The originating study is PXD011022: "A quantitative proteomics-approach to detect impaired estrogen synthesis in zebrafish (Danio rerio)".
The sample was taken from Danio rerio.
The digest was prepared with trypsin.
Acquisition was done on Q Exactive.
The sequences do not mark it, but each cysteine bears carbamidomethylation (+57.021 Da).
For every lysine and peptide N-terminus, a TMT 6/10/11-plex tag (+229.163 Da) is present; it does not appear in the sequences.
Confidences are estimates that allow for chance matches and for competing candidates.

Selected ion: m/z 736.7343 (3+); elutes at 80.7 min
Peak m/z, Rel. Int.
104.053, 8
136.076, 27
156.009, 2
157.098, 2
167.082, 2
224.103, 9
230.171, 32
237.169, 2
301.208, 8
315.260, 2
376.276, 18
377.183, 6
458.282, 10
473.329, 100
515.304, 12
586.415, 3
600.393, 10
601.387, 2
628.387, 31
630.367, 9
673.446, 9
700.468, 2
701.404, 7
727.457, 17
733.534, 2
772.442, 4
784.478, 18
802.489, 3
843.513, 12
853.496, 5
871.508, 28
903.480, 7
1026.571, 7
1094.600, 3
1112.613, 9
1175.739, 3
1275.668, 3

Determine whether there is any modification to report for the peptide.
No reportable modification.

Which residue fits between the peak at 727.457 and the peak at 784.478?
The gap comes to 57.021. The residue that fits is glycine (G), residue mass 57.021.

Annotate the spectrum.
376.28: y1 +K
473.33: y2 +P
237.17: y2^2
586.42: y3 +L
673.45: y4 +S
802.49: y5 +E
458.28: b2 +LD
515.30: b3 +G
628.39: b4 +L
727.46: b5 +V
784.48: b6 +G
871.51: b7 +S
1112.61: b10 +PSG
853.50: b7-18
1094.60: b10-18
315.26: a1
600.39: a4
843.51: a7
157.10: int(VG)
104.05: immonium M
136.08: immonium Y
230.17: intact tag

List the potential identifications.
LDGLVGSPSGYMESLPK
Chance of being right: 0.99